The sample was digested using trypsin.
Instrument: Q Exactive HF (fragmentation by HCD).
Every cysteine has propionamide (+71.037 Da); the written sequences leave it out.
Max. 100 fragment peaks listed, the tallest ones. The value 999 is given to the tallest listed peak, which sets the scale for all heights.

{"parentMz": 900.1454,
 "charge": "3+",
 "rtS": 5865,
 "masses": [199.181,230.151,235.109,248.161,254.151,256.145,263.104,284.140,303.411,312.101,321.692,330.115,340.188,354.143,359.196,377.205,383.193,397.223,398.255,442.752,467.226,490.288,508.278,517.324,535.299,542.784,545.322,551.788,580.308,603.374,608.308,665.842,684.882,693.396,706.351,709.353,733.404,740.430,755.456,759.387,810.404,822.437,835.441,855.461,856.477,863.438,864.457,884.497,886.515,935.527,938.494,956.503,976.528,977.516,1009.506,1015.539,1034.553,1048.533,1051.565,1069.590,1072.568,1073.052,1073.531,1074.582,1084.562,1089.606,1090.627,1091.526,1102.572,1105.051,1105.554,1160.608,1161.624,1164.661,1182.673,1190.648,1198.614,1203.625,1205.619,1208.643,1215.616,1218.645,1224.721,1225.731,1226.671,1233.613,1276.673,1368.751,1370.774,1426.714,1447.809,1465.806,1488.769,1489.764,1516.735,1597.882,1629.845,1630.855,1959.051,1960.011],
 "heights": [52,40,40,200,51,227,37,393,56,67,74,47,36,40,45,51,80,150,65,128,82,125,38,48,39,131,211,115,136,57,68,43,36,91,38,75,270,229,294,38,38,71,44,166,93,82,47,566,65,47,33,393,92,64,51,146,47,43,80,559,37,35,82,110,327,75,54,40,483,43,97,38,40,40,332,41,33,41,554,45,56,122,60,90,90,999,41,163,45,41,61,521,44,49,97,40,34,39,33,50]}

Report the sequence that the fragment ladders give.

Precursor at m/z 900.1454 and 3+, hence neutral mass 2697.414 Da.

y series | from C-terminus | start H2O + H+ (19.018):
y2 248.161: +229.143 = a mass that would fit K + T
y3 377.205: +129.044 = E
y4 490.288: +113.083 = L/I
y5 603.374: +113.086 = L/I
y6 740.430: +137.056 = H
y7 855.461: +115.031 = D
y8 956.503: +101.042 = T
y9 1069.590: +113.087 = L/I
y10 1182.673: +113.083 = L/I
y11 1368.751: +186.078 = W
y12 1465.806: +97.055 = P
MH+ - last y ion: 1232.62 = a gap, left open

b ions read from the N-terminal end; the starting point is a proton (1.007):
b ion 398.255: +397.248 = a gap, left open
b ion 545.322: +147.067 = F
b ion 755.456: +210.134 = a mass that would fit L/I + P
b ion 884.497: +129.041 = E
b ion 1015.539: +131.042 = M
b ion 1102.572: +87.033 = S
b ion 1233.613: +131.041 = M
b ion 1516.735: +283.122 = a mass that would fit P + W

Putting the steps together: {397.248}F{210.134}EMSMPWLLTDHLLE{229.143}. This is not a full sequence. I and L are not distinguished.

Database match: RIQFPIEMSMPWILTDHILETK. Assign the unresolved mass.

The gap of 397.248 is RIQ, calculated 397.244.
The gap of 210.134 is PI, calculated 210.137.
The gap of 229.143 is TK, calculated 229.143.
Peptide mass: 2697.402 Da (calculated).

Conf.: 99%
Assigned peaks: 230.151: y2-H2O, 248.161: y2, 256.145: int PW-CO, 284.140: int PW, 321.692: b5²⁺, 340.188: int PIE, 354.143: int TDH, 359.196: y3-H2O, 377.205: y3, 397.223: int PWI, 398.255: b3, 442.752: b7²⁺, 467.226: int LTDH, 490.288: y4, 508.278: b8²⁺, 517.324: a4, 535.299: y9²⁺, 542.784: b9-H2O²⁺, 545.322: b4, 551.788: b9²⁺, 603.374: y5, 608.308: b10-H2O²⁺, 665.842: b11²⁺, 684.882: y11²⁺, 733.404: y12²⁺, 740.430: y6, 755.456: b6, 855.461: y7, 863.438: b14-NH3²⁺, 884.497: b7, 938.494: y8-H2O, 956.503: y8, 1015.539: b8, 1048.533: b17²⁺, 1051.565: y9-H2O, 1069.590: y9, 1074.582: a9, 1084.562: b9-H2O, 1102.572: b9, 1105.051: b18²⁺, 1105.554: b18²⁺ isotope, 1161.624: b19²⁺, 1164.661: y10-H2O, 1182.673: y10, 1205.619: a10, 1215.616: b10-H2O, 1233.613: b10, 1276.673: b21²⁺, 1368.751: y11, 1447.809: y12-H2O, 1465.806: y12, 1516.735: b12, 1629.845: b13, 1630.855: b13 isotope